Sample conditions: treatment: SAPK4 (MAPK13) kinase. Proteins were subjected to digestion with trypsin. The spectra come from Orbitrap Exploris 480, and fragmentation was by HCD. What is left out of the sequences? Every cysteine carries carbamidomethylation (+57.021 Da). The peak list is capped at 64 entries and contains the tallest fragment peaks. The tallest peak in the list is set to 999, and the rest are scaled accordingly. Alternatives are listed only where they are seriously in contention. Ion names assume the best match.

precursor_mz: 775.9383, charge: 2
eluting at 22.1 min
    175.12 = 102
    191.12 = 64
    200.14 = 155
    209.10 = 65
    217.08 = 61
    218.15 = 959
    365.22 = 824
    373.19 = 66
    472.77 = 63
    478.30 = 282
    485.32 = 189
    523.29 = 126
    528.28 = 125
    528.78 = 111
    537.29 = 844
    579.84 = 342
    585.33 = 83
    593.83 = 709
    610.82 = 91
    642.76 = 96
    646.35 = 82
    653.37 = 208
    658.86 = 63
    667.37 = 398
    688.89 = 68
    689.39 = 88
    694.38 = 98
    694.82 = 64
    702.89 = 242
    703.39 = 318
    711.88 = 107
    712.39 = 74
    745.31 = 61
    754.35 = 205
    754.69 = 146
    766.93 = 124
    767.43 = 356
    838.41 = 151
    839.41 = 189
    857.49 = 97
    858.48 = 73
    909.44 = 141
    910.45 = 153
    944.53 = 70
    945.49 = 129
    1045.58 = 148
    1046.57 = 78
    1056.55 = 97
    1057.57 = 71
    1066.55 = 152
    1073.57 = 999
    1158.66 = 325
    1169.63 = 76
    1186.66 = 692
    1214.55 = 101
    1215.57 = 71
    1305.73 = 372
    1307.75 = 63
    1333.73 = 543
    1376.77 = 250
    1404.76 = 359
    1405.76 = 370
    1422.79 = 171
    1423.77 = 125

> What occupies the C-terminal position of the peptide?
The residue is lysine (K).

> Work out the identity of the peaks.
y2 (218.15); y3 (365.22); y4 (478.30); y6 (694.38); y9 (1066.55); b4 (485.32); b7 (857.49); b8 (944.53); b8++ (472.77); b9 (1073.57); b9++ (537.29); b10 (1186.66); b10++ (593.83); b11 (1333.73); b11++ (667.37); b12 (1404.76); b12++ (702.89); y2-H2O (200.14); y11-H2O++ (646.35); y12-NH3 (1405.76); b9-NH3 (1056.55); b9-H2O++ (528.28); b9-NH3++ (528.78); b10-NH3 (1169.63); b11-NH3++ (658.86); a9 (1045.58); a10 (1158.66); a11 (1305.73); a12 (1376.77); precursor-H2O++ (766.93); precursor-NH3++ (767.43); int SE (217.08); int PFQ (373.19); b12++ 13C (703.39)

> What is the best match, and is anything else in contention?
KLSRPFQSEIFAK
Probability correct: 99%

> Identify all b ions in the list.
b4, b7, b8, b9, b10, b11 and b12.

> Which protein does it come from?
Mitogen-activated protein kinase 13 (MAPK13, O15264), residues 55 to 67.

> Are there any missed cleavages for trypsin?
It contains 1, located after K1.